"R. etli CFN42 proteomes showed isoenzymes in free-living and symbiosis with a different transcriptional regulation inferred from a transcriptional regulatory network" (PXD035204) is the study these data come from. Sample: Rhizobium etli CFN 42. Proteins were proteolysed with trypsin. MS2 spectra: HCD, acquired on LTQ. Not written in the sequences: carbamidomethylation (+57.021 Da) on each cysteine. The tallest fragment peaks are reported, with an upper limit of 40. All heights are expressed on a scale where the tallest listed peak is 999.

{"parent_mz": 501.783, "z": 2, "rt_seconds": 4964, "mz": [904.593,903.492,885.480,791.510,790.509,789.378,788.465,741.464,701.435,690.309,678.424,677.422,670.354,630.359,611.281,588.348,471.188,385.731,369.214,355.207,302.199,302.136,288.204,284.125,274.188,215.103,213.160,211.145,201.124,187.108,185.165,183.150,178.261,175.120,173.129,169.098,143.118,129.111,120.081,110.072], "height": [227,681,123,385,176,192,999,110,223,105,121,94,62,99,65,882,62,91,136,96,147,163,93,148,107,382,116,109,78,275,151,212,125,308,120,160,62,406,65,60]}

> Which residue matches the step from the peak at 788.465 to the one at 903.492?
A difference of 115.027 is observed; it matches aspartate (D), residue mass 115.027.

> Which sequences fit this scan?
VDSLSNIVR, very high

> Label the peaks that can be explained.
175.120 is y(1) | 274.188 is y(2) | 588.348 is y(5) | 701.435 is y(6) | 788.465 is y(7) | 903.492 is y(8) | 215.103 is b(2) | 302.136 is b(3) | 385.731 is y(7)-H2O++ | 885.480 is y(8)-H2O | 284.125 is b(3)-H2O | 187.108 is a(2) | 173.129 is int SL-CO | 185.165 is int IV-CO | 201.124 is int SL | 213.160 is int IV

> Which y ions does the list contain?
y1, y2, y5, y6, y7 and y8.